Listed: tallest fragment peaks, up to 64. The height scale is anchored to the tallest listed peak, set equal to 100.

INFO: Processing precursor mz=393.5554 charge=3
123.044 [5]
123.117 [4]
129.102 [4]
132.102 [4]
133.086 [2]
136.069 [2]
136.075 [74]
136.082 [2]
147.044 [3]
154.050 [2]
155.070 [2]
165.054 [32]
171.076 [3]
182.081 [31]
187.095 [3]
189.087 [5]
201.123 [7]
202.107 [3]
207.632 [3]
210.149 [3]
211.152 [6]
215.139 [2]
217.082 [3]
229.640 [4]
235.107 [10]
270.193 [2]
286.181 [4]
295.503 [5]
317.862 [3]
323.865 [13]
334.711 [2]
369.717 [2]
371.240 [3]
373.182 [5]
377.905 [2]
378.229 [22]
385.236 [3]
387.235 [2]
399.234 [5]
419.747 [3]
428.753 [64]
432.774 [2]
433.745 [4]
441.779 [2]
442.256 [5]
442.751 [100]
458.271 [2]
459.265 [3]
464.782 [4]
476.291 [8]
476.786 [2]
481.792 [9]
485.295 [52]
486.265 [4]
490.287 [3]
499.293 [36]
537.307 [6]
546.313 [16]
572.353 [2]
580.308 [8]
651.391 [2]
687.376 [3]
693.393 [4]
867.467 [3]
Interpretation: SERLLRELY (prob. 99%)
PTMs: none
Calculated mass: 1177.6455 Da
Matched intensity: 54%
Bond coverage: 8 of 8
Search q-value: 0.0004
Organism: Homo sapiens
Observed mass: 1177.644 Da
Fragment matches:
123.044 [5] (n/a)
123.117 [4] (n/a)
129.102 [4] (n/a)
132.102 [4] (n/a)
133.086 [2] (n/a)
136.069 [2] (n/a)
136.075 [74] (immonium Y)
136.082 [2] (n/a)
147.044 [3] (n/a)
154.050 [2] (n/a)
155.070 [2] (n/a)
165.054 [32] (n/a)
171.076 [3] (n/a)
182.081 [31] (y1)
187.095 [3] (b3^2)
189.087 [5] (a2)
201.123 [7] (n/a)
202.107 [3] (n/a)
207.632 [3] (n/a)
210.149 [3] (n/a)
211.152 [6] (n/a)
215.139 [2] (n/a)
217.082 [3] (b2)
229.640 [4] (n/a)
235.107 [10] (n/a)
270.193 [2] (RL internal)
286.181 [4] (n/a)
295.503 [5] (n/a)
317.862 [3] (n/a)
323.865 [13] (n/a)
334.711 [2] (n/a)
369.717 [2] (b6-NH3^2)
371.240 [3] (n/a)
373.182 [5] (b3)
377.905 [2] (n/a)
378.229 [22] (b6^2)
385.236 [3] (n/a)
387.235 [2] (n/a)
399.234 [5] (ERL internal)
419.747 [3] (n/a)
428.753 [64] (n/a)
432.774 [2] (n/a)
433.745 [4] (b7-H2O^2)
441.779 [2] (n/a)
442.256 [5] (n/a)
442.751 [100] (b7^2)
458.271 [2] (a4)
459.265 [3] (n/a)
464.782 [4] (n/a)
476.291 [8] (n/a)
476.786 [2] (n/a)
481.792 [9] (y7^2)
485.295 [52] (n/a)
486.265 [4] (b4)
490.287 [3] (b8-H2O^2)
499.293 [36] (b8^2)
537.307 [6] (y8-H2O^2)
546.313 [16] (y8^2)
572.353 [2] (n/a)
580.308 [8] (y4)
651.391 [2] (n/a)
687.376 [3] (n/a)
693.393 [4] (y5)
867.467 [3] (b7-NH3)

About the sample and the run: Organism: Homo sapiens. Experimental condition: strain: LP-1; material: cell line MHC class I immunopeptides; extract: sequential acetonitrile elution (mix). Proteolytic digestion was not part of the sample preparation. Acquisition: HCD on Q Exactive.